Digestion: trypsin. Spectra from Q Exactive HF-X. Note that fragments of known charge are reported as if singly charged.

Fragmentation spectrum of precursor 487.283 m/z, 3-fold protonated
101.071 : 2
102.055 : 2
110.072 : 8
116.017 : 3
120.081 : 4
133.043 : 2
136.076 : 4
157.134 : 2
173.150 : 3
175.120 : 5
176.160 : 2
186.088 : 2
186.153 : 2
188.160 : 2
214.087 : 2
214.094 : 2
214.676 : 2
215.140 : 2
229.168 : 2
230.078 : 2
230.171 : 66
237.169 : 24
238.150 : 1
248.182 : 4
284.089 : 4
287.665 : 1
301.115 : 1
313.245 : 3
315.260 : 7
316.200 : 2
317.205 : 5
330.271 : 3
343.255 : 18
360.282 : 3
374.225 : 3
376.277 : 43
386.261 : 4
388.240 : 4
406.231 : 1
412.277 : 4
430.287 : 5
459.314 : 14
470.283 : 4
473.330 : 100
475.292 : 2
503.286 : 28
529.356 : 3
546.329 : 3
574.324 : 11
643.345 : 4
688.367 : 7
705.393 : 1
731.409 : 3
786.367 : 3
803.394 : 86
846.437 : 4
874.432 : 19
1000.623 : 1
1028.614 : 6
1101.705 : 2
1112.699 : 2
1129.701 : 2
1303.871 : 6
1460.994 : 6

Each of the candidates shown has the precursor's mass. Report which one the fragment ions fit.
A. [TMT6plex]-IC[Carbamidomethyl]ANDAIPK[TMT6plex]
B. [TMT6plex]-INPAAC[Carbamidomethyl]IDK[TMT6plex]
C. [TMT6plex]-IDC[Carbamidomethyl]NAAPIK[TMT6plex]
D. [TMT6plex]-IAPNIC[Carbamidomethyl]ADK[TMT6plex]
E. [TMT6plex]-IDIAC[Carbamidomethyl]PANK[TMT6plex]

Answer: A
A count of matched b and y ions gives 9 for A, 2 for B, 4 for C, 2 for D and 2 for E.

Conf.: very strong, 99%
Peaks accounted for:
133.043 imm(C(cam))
186.088 int(AN)
230.078 int(ND)
230.171 whole tag
237.169 y2 2+
301.115 int(AND)
315.260 a1
343.255 b1
376.277 y1
470.283 y7-H2O 2+
473.330 y2
475.292 a2
503.286 b2
546.329 a3
574.324 b3
688.367 b4
786.367 b5-NH3
803.394 b5
846.437 a6
874.432 b6